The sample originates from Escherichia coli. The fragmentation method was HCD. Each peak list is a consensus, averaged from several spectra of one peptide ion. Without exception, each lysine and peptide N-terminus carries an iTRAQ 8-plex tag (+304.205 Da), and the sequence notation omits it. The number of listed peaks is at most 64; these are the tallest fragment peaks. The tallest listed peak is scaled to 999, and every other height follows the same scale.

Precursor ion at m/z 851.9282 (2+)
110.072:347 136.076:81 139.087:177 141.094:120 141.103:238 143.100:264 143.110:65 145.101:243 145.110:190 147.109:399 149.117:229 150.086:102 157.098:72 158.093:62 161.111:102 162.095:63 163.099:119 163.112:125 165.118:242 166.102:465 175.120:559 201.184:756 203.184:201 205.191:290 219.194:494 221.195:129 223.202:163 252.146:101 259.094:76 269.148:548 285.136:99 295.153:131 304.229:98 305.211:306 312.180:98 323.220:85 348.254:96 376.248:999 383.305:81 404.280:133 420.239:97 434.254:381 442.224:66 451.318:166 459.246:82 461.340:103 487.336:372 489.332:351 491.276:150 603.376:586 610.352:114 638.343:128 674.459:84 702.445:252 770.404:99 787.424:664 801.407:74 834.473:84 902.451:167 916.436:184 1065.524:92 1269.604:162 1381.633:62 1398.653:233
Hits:
* EGFYN(deam)NTIFHR [99%]
Modifications: deamidation on N5
Matched intensity: 28%
Bond coverage: 8 of 10
Species: Escherichia coli
Stretches of unproven order: N6-I8
Peak annotations:
  110.072 imm. H
  136.076 imm. Y
  158.093 y1-NH3
  175.120 y1
  295.153 y2-NH3
  305.211 intact tag
  312.180 y2
  434.254 b1
  442.224 y3-NH3
  459.246 y3
  491.276 b2
  610.352 a3
  638.343 b3
  770.404 y6-NH3
  787.424 y6
  801.407 b4
  902.451 y7
  916.436 b5
  1065.524 y8
  1269.604 y10